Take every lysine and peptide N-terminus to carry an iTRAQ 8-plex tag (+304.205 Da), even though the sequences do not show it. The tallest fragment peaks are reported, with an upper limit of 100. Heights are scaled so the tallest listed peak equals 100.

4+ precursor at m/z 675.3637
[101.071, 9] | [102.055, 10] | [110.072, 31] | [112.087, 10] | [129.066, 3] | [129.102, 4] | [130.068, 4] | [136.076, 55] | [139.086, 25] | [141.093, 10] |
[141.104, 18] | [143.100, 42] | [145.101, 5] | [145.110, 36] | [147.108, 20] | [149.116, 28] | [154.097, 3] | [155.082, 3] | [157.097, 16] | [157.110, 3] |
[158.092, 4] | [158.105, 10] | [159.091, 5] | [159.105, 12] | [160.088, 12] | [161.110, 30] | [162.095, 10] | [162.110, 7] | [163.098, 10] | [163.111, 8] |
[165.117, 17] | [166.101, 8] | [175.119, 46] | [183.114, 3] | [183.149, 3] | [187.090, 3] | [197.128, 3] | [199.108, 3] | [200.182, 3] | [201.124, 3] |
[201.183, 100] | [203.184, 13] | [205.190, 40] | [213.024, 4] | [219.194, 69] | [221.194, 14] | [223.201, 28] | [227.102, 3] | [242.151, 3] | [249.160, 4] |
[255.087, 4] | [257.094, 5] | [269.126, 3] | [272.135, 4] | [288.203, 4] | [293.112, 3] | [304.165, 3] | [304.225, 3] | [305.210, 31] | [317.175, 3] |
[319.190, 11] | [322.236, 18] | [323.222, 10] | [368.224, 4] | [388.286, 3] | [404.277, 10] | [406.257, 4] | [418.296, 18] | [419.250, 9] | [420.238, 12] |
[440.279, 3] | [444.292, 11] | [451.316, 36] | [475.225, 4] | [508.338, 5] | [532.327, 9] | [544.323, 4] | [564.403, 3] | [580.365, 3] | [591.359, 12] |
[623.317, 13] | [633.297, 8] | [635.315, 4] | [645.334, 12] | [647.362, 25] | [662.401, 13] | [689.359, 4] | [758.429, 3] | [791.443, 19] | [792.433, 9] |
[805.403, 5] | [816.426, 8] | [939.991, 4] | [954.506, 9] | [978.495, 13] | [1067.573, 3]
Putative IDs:
* DKFQSSDSQLYEAFGVLR, probability 99%
Molecular formula: C107[13C]14H188N30[15N]2O37
Share of listed intensity explained: 21%
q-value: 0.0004
Protein match: Dihydropyrimidinase like 4 (A0A3Q1FNV8)
Location: 172-189
Taxon: Acanthochromis polyacanthus
Measured neutral mass: 2697.426 Da
Peak labels:
101.071,Q immonium
102.055,E immonium
112.087,R-NH3 immonium
136.076,Y immonium
157.110,y1-H2O
158.092,y1-NH3
175.119,y1
288.203,y2
305.210,cleaved tag
420.238,b1
444.292,y4
591.359,y5
662.401,y6
791.443,y7
816.426,b9²⁺
954.506,y8
1067.573,y9

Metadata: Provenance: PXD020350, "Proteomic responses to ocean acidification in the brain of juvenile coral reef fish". Organism: Acanthochromis polyacanthus. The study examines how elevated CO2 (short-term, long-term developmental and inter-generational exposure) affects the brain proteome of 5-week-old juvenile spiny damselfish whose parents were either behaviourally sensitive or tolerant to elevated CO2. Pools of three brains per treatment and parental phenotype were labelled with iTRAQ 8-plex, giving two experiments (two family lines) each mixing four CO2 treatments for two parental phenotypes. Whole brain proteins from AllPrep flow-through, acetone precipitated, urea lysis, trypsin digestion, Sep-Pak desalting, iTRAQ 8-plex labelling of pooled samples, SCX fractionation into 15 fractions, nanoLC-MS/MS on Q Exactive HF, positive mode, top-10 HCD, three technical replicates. The sample: material: whole brain; time: juvenile, 5 weeks old; extract: protein, tryptic peptides, SCX fractionated; mixed channels: control and elevated CO2 (short-term, long-term, inter-generational) for sensitive and tolerant parental phenotypes. The proteins had been digested by trypsin. Note that the instrument was Q Exactive HF.